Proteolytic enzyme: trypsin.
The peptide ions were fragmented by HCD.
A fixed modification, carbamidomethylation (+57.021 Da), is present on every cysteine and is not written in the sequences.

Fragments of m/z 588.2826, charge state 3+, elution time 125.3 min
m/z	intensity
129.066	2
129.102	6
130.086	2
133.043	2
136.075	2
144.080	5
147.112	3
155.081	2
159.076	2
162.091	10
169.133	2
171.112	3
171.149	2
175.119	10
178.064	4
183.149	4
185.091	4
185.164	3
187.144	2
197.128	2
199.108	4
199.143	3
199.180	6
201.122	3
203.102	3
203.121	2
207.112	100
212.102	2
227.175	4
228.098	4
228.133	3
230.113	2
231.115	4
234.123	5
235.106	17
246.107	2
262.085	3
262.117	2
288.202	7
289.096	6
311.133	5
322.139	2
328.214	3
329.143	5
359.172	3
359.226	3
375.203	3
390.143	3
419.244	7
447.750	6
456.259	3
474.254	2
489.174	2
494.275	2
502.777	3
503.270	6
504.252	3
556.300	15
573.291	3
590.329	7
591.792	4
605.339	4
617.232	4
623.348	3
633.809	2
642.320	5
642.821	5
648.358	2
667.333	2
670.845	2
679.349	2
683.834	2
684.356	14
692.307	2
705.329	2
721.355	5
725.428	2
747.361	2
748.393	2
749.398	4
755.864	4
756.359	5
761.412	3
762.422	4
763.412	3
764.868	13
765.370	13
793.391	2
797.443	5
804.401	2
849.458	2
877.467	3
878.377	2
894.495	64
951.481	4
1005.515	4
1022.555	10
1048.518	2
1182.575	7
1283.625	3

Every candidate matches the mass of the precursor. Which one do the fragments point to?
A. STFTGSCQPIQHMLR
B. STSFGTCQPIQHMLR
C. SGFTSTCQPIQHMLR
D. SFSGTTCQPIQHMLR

D; SFSGTTCQPIQHMLR. For the b and y ions, the match counts are 11 for A, 13 for B, 13 for C and 17 for D.

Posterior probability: 99%
Peak assignments:
imm(C(cam)): 133.043
internal GT: 159.076
y1: 175.119
internal TT-H2O: 185.091
internal TT: 203.102
a2: 207.112
internal SGT-H2O: 228.098
b2: 235.106
internal SGT: 246.107
internal TC: 262.085
y2: 288.202
internal CQ: 289.096
b3: 322.139
internal TCQ: 390.143
y3: 419.244
y7²⁺: 447.750
y8-NH3²⁺: 503.270
y4: 556.300
y9²⁺: 591.792
y10-NH3²⁺: 633.809
y10²⁺: 642.320
y10²⁺+i: 642.821
y5-NH3: 667.333
y11-H2O²⁺: 683.834
y5: 684.356
y12²⁺: 721.355
y13-H2O²⁺: 755.864
y13-NH3²⁺: 756.359
y13²⁺: 764.868
y13²⁺+i: 765.370
y6: 797.443
y7-NH3: 877.467
y7: 894.495
y8-NH3: 1005.515
y8: 1022.555
y9: 1182.575
y10: 1283.625